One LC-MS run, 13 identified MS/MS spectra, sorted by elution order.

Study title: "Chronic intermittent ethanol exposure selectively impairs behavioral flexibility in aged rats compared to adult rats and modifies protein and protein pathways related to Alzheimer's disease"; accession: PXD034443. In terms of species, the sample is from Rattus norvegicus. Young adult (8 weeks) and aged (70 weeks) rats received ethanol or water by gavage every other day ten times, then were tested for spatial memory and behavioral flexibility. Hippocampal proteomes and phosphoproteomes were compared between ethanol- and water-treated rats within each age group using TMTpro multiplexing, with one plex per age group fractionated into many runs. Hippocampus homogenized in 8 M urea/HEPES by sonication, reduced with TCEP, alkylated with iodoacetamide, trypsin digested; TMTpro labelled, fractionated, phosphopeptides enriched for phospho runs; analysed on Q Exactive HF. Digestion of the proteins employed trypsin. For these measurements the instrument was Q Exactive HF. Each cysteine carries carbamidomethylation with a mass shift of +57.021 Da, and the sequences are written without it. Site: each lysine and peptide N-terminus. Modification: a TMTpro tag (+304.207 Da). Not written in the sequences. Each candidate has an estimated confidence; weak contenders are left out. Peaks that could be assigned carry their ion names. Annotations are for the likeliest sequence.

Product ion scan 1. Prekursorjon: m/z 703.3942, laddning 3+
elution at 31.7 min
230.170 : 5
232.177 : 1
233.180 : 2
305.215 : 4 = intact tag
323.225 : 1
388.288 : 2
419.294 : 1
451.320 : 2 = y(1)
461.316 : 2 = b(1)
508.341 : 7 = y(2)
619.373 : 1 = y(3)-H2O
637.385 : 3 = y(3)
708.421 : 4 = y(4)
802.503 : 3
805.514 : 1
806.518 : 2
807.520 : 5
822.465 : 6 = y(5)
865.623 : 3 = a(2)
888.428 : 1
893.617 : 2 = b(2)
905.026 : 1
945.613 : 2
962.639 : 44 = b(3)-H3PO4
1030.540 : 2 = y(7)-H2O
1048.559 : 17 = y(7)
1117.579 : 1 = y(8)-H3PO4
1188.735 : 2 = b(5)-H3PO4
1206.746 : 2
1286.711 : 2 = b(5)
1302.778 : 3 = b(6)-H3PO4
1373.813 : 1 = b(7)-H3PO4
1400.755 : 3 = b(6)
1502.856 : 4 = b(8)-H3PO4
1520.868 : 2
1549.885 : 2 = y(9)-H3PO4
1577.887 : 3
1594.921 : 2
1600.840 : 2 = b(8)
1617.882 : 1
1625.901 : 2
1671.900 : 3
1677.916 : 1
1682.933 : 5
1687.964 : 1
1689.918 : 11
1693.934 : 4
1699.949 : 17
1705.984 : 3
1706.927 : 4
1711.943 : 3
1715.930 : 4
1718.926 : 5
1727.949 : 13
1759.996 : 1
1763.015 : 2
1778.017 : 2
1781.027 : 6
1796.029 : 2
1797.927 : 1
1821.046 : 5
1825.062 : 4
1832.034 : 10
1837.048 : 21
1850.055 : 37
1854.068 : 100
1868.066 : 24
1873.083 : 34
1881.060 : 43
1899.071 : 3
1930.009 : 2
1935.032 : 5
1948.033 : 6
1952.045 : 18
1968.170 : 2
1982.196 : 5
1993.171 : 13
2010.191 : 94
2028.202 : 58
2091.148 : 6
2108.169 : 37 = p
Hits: {"RKS[+79.9663]PENAEGK": "90%"}

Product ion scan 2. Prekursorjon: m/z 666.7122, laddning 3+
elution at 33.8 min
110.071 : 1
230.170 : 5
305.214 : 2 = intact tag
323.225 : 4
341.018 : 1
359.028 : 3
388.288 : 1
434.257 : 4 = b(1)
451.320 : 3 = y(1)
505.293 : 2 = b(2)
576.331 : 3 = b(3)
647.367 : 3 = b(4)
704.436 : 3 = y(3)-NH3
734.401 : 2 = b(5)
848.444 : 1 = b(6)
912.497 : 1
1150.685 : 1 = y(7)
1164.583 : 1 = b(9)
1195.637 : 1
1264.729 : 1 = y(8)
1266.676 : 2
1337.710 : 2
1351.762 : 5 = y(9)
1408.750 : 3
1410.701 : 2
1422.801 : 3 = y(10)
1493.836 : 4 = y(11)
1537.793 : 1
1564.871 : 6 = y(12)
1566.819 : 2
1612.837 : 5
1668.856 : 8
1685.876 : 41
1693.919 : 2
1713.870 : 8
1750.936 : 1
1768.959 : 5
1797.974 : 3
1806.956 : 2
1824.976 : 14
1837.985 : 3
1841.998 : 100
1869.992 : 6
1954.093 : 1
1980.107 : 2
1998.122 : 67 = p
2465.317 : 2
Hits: {"EAAASNTNTLNRK": "90%"}

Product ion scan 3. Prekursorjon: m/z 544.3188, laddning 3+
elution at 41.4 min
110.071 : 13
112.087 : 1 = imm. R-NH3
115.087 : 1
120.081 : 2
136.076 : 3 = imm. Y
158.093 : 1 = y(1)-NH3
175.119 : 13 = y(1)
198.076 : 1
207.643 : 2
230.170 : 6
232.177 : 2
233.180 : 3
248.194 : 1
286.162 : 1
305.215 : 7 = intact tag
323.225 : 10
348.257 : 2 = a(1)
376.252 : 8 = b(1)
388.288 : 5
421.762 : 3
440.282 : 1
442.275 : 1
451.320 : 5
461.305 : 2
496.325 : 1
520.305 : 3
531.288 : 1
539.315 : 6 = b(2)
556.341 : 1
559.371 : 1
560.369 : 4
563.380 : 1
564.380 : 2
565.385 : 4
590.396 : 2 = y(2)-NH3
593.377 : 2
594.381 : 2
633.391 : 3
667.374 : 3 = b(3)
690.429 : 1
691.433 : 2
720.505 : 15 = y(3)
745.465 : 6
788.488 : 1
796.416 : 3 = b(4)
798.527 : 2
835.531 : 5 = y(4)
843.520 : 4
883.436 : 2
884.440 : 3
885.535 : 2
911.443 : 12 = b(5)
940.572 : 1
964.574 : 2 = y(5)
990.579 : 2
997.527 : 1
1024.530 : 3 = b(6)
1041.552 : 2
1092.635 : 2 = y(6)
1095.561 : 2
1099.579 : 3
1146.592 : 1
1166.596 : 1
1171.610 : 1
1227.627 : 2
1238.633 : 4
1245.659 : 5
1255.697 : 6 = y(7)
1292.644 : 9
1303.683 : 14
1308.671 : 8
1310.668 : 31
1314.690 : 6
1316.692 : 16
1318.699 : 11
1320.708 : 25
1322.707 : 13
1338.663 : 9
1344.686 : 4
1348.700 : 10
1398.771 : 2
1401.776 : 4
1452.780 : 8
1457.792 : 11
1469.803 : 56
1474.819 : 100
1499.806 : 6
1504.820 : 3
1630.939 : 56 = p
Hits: {"AYQEDLKR": "90%"}

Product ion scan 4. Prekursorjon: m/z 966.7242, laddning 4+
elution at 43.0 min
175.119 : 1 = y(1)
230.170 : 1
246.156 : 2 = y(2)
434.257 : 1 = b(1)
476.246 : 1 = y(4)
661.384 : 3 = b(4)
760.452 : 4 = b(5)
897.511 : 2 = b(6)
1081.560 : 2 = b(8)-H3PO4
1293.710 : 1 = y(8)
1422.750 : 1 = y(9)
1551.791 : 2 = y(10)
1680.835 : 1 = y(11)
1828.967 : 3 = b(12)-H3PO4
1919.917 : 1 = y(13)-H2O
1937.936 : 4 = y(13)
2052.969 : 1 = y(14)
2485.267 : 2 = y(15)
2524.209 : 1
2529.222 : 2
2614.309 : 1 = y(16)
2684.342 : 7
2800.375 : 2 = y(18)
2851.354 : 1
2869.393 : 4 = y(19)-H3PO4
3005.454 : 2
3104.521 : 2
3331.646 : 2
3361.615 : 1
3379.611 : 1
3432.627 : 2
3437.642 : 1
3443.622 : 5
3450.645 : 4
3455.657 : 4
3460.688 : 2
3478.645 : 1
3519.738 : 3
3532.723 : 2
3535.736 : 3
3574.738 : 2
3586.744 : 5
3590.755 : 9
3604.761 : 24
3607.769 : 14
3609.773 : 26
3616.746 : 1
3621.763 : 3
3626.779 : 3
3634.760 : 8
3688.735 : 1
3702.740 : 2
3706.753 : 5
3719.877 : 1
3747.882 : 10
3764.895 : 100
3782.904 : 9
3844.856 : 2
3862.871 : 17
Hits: {"EAGVVHS[+79.9663]DAEKDQEEEEQKQETEAR": "90%"}

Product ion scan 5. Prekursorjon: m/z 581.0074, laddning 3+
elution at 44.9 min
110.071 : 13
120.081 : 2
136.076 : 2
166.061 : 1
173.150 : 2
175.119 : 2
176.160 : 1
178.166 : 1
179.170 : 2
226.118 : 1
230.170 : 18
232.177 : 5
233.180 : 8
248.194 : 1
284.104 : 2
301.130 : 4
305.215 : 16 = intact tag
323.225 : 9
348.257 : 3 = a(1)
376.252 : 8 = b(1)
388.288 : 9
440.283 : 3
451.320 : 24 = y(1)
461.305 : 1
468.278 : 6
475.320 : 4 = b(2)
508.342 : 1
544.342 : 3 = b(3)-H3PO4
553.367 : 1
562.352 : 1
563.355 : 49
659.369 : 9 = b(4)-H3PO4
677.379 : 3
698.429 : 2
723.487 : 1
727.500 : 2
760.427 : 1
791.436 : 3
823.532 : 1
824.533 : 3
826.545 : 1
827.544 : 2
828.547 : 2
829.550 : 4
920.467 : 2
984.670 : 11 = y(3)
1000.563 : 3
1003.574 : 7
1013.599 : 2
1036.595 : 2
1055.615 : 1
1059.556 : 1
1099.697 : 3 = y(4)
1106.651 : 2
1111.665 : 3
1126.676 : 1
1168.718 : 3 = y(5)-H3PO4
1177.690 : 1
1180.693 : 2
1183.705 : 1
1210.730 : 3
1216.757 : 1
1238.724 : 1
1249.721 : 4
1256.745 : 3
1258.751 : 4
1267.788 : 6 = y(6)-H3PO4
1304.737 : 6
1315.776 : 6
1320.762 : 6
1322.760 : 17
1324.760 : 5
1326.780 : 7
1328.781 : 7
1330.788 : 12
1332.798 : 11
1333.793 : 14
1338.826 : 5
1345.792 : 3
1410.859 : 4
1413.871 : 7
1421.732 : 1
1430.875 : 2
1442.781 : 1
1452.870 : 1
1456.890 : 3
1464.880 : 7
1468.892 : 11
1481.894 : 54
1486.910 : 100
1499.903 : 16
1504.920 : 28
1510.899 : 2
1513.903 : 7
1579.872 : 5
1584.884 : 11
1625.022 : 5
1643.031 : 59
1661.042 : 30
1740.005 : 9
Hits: {"AVS[+79.9663]DTKK": "90%"}

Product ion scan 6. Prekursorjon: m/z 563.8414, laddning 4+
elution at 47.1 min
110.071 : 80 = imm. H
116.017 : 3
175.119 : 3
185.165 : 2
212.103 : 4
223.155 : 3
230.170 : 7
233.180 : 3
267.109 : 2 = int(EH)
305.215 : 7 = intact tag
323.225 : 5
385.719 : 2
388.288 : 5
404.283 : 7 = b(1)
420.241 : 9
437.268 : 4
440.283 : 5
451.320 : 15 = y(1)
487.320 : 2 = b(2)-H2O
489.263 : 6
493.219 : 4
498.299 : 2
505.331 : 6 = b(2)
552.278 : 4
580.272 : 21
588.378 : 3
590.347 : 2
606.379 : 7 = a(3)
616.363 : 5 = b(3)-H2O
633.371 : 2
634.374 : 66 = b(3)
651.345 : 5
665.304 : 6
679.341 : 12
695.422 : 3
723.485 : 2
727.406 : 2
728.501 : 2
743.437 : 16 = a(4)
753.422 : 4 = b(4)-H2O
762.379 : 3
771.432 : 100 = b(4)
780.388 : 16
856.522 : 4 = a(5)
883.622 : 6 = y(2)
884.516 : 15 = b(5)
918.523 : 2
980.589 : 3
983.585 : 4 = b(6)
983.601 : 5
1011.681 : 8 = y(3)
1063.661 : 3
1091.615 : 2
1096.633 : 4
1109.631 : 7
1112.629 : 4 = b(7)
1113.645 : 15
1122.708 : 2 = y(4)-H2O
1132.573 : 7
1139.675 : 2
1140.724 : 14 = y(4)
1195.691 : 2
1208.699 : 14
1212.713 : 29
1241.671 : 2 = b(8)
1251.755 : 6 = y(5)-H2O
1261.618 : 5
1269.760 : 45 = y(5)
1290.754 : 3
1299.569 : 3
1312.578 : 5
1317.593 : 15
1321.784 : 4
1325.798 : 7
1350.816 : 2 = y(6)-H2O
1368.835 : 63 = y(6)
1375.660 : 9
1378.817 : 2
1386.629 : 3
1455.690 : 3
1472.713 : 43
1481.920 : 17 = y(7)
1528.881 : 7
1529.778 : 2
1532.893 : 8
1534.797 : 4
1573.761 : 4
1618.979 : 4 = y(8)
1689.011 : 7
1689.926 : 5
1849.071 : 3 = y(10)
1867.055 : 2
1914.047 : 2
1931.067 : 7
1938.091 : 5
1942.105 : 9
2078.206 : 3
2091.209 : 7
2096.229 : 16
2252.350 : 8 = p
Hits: {"VTEHIVEEQKK": "99%"}

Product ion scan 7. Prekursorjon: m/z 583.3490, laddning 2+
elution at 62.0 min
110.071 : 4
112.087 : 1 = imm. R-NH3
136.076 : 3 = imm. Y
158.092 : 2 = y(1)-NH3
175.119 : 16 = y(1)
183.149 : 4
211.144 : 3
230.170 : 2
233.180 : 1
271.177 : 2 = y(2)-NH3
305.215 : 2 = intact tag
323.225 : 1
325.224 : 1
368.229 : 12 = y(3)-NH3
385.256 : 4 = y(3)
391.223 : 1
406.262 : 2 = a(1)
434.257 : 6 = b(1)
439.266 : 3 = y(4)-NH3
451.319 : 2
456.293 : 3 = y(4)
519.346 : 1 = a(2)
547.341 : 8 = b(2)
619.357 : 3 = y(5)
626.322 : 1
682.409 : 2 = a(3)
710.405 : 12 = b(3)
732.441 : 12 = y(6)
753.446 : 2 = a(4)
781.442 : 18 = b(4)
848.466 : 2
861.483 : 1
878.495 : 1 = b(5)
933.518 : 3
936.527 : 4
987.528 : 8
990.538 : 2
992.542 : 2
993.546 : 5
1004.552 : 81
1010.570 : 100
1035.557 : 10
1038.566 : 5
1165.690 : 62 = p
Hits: {"EIYAPIR": "99%"}

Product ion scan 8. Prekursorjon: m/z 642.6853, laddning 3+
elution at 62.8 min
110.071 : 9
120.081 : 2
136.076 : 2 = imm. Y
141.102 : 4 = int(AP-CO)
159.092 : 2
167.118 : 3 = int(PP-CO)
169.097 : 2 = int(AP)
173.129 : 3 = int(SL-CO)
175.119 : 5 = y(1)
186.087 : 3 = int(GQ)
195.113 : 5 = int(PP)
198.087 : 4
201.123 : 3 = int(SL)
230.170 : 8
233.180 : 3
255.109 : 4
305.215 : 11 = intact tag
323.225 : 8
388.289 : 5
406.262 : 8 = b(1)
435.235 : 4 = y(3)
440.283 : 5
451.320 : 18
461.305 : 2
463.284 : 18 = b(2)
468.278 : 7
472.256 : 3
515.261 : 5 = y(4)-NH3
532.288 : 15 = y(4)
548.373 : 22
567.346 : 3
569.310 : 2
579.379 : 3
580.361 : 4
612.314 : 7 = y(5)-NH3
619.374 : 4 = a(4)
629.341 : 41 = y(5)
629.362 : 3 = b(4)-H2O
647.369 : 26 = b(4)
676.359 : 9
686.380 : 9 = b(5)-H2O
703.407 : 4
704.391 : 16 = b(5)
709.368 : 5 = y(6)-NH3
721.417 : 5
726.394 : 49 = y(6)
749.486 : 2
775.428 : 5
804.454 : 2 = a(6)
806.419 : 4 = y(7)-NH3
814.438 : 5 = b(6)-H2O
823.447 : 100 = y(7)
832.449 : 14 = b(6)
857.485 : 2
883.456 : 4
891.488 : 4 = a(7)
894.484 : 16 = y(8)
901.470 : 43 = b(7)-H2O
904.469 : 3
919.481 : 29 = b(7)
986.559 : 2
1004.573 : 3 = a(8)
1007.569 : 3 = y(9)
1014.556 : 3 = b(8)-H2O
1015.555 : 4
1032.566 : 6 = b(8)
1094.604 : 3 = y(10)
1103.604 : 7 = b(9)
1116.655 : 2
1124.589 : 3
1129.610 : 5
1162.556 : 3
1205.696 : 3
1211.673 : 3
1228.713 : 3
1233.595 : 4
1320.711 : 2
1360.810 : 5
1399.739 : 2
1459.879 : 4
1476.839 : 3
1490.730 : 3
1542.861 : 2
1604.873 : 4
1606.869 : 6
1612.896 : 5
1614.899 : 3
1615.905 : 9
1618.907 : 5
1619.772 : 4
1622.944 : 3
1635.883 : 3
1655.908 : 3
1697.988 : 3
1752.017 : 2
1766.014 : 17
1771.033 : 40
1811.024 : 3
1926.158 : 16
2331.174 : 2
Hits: {"TGPSGQSLAPPPPPYR": "99%"}

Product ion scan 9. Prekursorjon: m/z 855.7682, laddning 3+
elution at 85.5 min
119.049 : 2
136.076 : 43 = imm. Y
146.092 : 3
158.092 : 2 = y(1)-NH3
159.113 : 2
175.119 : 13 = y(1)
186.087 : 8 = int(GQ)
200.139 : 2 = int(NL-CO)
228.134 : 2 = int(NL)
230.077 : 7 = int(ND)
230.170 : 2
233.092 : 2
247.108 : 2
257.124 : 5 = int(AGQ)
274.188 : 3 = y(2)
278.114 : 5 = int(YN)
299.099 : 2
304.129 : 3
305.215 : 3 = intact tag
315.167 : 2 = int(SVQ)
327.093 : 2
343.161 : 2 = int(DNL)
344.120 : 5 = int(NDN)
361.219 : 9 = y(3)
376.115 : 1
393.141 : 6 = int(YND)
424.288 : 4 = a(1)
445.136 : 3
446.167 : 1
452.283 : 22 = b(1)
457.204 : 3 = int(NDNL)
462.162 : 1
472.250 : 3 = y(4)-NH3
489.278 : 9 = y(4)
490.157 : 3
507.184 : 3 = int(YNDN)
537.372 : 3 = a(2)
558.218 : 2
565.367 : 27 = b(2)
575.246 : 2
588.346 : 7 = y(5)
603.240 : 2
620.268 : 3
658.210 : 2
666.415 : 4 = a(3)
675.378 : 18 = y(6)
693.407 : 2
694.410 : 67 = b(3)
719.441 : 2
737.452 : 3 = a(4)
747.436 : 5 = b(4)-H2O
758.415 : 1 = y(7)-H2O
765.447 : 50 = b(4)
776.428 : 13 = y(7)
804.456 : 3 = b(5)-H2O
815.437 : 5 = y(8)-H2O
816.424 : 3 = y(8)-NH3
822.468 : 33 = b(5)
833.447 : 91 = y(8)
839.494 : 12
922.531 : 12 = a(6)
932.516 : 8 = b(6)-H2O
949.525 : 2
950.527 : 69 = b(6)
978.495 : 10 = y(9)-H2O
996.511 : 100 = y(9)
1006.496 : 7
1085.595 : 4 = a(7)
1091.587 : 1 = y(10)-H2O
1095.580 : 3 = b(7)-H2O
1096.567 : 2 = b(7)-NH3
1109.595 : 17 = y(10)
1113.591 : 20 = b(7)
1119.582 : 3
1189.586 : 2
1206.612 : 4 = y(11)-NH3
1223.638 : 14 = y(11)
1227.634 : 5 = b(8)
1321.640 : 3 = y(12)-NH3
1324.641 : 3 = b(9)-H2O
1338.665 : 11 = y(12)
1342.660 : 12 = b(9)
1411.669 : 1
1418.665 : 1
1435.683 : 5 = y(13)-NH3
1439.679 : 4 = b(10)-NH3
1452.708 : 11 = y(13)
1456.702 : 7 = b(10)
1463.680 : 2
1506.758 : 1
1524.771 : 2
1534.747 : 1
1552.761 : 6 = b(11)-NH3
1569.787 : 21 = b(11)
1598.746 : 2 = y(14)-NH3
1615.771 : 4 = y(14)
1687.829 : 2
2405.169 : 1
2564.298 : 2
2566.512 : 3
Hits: {"FIEAGQYNDNLYGTSVQSVR": "99%"}

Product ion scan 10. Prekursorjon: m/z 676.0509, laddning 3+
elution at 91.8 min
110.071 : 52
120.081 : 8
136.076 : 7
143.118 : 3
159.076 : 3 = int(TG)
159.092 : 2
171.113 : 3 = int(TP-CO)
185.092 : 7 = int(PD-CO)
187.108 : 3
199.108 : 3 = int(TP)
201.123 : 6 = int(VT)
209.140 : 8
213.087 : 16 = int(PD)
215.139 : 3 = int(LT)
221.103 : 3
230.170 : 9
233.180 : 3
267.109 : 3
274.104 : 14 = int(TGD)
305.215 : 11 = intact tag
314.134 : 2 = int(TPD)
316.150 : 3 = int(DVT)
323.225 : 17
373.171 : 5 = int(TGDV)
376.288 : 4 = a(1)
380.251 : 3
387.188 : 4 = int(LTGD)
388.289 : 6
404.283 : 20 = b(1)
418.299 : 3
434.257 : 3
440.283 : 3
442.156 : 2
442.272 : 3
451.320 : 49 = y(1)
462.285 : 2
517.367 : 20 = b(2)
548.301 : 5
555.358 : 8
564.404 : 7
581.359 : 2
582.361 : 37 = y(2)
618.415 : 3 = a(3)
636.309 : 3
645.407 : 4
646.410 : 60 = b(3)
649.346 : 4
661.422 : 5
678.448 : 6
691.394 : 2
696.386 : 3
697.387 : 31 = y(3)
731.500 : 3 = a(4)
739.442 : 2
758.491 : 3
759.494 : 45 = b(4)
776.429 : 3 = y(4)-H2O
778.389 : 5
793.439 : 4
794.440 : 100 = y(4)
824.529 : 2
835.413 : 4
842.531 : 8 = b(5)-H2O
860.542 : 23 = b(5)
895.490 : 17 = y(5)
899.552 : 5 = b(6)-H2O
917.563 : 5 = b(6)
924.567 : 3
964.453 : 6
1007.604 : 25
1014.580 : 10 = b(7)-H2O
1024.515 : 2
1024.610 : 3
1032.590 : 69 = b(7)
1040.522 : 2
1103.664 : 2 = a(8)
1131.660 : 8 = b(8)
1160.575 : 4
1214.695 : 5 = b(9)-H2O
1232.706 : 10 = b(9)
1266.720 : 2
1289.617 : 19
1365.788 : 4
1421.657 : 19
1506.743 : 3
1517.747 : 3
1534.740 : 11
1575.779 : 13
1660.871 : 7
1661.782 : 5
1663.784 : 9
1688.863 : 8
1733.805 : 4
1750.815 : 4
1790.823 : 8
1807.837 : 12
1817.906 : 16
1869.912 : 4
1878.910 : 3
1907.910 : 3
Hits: {"VIELTGDVTPDMK": "99%"}

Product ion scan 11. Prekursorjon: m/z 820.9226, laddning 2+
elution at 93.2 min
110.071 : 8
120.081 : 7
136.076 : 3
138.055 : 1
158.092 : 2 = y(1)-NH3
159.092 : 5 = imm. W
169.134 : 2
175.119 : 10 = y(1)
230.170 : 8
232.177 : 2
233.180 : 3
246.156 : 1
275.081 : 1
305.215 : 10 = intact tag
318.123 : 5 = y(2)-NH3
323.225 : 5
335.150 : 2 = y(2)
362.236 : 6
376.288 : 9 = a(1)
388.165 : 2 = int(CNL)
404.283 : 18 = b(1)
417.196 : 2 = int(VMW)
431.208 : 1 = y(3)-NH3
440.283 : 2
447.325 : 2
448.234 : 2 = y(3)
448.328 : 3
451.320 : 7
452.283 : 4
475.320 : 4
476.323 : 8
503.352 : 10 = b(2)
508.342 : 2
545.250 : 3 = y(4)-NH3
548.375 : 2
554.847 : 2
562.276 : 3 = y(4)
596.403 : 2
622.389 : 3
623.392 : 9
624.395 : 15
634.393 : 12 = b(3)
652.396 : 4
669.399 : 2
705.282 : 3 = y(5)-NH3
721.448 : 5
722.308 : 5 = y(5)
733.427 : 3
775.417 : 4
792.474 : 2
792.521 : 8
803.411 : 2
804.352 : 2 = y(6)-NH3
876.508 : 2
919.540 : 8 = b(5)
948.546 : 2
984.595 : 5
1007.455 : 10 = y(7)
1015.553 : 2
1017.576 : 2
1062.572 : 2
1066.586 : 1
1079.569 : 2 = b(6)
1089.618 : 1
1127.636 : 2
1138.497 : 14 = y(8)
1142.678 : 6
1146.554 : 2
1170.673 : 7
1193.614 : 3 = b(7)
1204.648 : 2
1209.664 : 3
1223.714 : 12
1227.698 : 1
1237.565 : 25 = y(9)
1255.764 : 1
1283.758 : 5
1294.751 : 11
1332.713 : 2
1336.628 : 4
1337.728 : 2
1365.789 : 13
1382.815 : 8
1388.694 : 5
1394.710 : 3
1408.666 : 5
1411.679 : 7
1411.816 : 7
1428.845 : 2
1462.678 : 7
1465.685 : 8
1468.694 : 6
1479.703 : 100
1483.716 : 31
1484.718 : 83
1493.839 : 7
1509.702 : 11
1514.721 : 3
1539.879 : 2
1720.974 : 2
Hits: {"VVMWVCNLCR": "99%"}

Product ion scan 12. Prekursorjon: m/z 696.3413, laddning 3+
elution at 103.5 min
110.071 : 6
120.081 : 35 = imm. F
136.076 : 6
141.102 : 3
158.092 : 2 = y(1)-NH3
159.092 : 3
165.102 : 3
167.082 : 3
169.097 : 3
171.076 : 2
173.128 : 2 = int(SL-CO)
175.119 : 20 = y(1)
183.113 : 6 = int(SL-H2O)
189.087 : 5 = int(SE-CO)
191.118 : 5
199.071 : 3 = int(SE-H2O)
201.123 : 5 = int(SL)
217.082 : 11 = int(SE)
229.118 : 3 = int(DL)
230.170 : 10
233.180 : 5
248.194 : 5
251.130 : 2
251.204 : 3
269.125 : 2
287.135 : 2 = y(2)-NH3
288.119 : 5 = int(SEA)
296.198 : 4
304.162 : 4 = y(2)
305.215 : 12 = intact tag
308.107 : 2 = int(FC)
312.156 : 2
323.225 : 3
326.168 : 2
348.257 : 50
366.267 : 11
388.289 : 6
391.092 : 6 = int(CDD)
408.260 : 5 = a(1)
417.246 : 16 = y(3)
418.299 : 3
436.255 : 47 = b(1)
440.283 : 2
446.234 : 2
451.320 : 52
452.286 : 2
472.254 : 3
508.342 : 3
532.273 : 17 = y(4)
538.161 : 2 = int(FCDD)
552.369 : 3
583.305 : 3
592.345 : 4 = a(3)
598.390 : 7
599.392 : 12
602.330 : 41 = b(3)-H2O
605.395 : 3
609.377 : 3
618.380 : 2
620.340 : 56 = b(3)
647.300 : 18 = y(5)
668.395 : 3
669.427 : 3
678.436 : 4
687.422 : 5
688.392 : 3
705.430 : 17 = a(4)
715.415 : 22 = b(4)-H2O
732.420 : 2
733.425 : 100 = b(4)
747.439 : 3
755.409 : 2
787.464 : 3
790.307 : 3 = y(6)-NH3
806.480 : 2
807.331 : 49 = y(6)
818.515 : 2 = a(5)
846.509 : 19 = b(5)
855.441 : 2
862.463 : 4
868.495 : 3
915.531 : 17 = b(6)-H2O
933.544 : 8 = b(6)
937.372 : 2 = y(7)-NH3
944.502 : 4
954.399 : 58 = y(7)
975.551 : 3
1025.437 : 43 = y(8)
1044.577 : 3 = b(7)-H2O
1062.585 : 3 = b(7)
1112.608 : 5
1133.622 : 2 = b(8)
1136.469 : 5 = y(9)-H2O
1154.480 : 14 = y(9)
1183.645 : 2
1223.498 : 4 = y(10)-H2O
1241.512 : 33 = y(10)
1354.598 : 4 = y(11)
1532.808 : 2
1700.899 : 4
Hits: {"MPSLLSEAFCDDLER": "99%"}

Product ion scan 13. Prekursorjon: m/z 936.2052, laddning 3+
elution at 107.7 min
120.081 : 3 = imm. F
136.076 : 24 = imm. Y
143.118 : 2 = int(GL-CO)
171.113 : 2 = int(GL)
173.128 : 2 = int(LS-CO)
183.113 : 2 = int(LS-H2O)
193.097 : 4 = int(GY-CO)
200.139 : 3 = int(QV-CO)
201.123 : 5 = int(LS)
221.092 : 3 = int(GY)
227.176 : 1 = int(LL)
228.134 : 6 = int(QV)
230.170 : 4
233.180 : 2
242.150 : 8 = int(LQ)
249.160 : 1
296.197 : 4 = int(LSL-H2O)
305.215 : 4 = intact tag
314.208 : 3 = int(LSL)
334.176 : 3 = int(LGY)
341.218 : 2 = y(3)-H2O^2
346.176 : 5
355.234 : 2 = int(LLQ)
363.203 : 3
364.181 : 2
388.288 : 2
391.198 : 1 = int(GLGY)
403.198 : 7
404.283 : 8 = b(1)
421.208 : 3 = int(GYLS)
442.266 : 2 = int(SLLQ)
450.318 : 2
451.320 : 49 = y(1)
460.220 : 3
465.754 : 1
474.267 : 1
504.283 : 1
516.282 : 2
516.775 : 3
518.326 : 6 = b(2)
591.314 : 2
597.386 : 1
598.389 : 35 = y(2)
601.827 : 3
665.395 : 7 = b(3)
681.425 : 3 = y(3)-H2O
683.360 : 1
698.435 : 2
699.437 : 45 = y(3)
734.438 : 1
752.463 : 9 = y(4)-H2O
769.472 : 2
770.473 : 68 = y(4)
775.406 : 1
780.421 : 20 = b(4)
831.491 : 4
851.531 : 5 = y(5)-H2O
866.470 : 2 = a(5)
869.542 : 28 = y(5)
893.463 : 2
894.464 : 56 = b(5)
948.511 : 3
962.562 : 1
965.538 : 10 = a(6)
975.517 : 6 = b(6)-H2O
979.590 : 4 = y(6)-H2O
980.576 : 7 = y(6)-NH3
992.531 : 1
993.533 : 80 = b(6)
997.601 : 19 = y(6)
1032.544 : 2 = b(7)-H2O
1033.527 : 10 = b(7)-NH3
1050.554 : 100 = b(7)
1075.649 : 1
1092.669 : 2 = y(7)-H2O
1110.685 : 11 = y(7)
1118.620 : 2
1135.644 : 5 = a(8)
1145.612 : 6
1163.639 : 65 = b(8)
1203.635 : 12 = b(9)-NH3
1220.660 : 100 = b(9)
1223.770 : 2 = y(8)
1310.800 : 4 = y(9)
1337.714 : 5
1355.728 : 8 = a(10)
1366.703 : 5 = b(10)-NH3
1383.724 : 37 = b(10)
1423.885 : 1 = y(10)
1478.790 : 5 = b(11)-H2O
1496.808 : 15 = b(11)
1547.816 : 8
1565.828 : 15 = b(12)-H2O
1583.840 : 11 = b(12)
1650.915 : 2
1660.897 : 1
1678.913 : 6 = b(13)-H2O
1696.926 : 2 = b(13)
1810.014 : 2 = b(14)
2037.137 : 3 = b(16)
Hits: {"VNFDNVGLGYLSLLQVATFK": "99%"}